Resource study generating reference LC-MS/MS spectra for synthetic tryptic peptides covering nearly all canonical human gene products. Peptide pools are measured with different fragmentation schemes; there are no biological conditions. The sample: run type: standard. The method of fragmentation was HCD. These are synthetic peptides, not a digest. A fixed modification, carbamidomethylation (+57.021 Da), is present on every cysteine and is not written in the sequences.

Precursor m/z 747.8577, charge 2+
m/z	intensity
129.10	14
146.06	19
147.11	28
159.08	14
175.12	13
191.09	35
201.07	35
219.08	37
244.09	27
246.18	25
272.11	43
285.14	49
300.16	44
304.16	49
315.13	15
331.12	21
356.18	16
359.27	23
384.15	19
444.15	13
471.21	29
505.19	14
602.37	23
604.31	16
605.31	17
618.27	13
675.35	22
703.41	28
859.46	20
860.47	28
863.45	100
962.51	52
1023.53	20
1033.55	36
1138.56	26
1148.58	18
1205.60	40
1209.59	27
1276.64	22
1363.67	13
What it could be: {"MSAGDAVCTGWLVK": "99%"}
Mods: only the fixed ones
Formula: C64H103N17O20S2
Measured neutral mass: 1493.701 Da
Order not shown by the fragments: G10-W11
Peaks accounted for:
129.10 y(1)-H2O
147.11 y(1)
159.08 int(SA)
191.09 a(2)
201.07 b(2)-H2O
219.08 b(2)
244.09 int(AGD)
246.18 y(2)
272.11 b(3)-H2O
315.13 int(AGDA)
331.12 int(SAGD)
359.27 y(3)
444.15 b(5)-H2O
505.19 int(CTGW)
602.37 y(5)
703.41 y(6)
863.45 y(7)
962.51 y(8)
1033.55 y(9)
1148.58 y(10)
1205.60 y(11)
1276.64 y(12)
1363.67 y(13)